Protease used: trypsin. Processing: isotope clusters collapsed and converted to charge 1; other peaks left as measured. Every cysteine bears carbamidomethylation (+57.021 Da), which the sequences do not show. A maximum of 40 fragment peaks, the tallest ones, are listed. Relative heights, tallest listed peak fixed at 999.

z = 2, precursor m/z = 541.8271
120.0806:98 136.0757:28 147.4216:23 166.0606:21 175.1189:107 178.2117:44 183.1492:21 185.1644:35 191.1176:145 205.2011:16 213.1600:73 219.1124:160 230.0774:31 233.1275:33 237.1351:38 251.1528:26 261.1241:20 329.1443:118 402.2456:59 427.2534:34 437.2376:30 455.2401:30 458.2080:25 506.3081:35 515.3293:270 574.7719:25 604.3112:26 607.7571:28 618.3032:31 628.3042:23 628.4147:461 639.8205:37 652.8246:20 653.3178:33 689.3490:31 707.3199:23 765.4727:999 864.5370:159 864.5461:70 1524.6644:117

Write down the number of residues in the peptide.
Residues: 9.

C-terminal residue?
Arginine, symbol R.

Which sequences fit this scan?
1. AFVHLINLR (prob. 99%)

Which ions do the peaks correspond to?
765.47,y6
628.41,y5
515.33,y4
219.11,b2
864.54,y7
191.12,a2
175.12,y1
120.08,Imm-F
402.25,y3
237.14,internal VH
506.31,y8++
455.24,b4